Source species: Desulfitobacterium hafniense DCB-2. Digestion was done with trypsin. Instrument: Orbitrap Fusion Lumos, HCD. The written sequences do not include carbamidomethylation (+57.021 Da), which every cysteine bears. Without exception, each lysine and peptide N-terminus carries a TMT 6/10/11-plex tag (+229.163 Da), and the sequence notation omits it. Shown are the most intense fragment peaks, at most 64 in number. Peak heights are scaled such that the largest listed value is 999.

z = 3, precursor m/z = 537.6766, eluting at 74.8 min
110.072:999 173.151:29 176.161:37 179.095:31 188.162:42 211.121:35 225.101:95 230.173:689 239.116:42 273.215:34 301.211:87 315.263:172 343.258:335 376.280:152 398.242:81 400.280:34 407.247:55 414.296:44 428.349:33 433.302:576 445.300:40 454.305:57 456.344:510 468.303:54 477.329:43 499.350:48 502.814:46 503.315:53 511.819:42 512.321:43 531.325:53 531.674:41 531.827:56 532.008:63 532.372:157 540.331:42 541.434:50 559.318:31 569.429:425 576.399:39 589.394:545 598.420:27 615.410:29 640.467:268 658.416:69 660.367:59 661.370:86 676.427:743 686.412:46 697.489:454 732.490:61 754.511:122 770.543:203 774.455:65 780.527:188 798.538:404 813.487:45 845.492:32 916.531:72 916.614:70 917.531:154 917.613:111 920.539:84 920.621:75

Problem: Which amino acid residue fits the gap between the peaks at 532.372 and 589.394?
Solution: That is a gap of 57.022, so it matches glycine (G) (residue mass 57.021).

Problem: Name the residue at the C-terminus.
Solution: K, that is, lysine.

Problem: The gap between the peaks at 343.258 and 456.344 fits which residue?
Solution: The residue mass of leucine or isoleucine (L/I) is 113.084, which matches the gap of 113.086.

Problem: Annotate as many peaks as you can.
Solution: 376.280 (y1 +K), 433.302 (y2 +G), 532.372 (y3 +V), 589.394 (y4 +G), 676.427 (y5 +S), 813.487 (y6 +H), 407.247 (y6++), 343.258 (b1 +I), 456.344 (b2 +L), 569.429 (b3 +I), 640.467 (b4 +A), 697.489 (b5 +G), 798.538 (b6 +T), 468.303 (b7++ +H), 511.819 (b8++ +S), 540.331 (b9++ +G), 658.416 (y5-H2O), 398.242 (y6-H2O++), 780.527 (b6-H2O), 502.814 (b8-H2O++), 531.325 (b9-H2O++), 315.263 (a1), 428.349 (a2), 541.434 (a3), 770.543 (a6), 531.674 (p-H2O+++), 211.121 (int TH-CO), 225.101 (int HS), 239.116 (int TH), 110.072 (imm H), 230.173 (cleaved tag), 503.315 (b8-H2O++ 13C), 512.321 (b8++ 13C), 531.827 (b9-H2O++ 13C), 532.008 (p-H2O+++ 13C)

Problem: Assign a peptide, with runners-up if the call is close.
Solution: ILIAGTHSGVGK (99%)